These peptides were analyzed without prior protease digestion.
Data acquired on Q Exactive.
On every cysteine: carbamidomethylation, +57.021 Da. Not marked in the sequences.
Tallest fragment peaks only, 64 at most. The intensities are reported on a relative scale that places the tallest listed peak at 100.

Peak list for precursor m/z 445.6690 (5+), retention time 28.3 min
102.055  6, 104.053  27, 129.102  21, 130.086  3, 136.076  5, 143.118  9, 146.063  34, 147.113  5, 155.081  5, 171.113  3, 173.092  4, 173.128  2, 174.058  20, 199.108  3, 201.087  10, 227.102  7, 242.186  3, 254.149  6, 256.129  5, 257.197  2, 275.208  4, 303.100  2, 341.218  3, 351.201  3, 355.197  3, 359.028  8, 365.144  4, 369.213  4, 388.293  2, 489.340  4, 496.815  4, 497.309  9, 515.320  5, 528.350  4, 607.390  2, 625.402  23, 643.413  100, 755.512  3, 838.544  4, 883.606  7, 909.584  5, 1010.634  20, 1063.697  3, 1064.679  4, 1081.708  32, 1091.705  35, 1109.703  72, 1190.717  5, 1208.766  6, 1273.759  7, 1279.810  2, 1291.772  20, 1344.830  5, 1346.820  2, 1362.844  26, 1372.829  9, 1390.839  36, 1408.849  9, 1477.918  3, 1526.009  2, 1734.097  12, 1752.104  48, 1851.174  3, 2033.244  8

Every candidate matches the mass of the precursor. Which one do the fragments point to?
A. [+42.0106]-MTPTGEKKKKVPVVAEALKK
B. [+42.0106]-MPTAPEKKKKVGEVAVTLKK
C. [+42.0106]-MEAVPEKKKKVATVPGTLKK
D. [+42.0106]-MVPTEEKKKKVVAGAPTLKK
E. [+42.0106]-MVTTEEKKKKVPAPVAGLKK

C: [+42.0106]-MEAVPEKKKKVATVPGTLKK. The matched b and y ions number 5 for A, 5 for B, 10 for C, 5 for D and 5 for E.

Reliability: high, 99%
Assigned peaks: 102.055 [imm(E)] | 104.053 [imm(M)] | 129.102 [y1-H2O] | 130.086 [y1-NH3] | 143.118 [internal-AV-CO] | 146.063 [a1] | 147.113 [y1] | 155.081 [internal-PG] | 171.113 [internal-AV] | 173.092 [internal-AT] | 174.058 [b1] | 199.108 [internal-PE-CO] | 201.087 [internal-EA] | 227.102 [internal-PE] | 242.186 [internal-LK] | 254.149 [internal-VPG] | 256.129 [internal-PGT] | 257.197 [y2-H2O] | 275.208 [y2] | 303.100 [b2] | 355.197 [internal-PEK] | 369.213 [internal-ATVP] | 388.293 [y3] | 489.340 [y4] | 497.309 [internal-PGTLK] | 528.350 [y5-H2O] | 625.402 [y6-H2O] | 643.413 [y6] | 1526.009 [y14] | 1734.097 [y16-H2O] | 1752.104 [y16] | 1851.174 [y17] | 2033.244 [y19-H2O]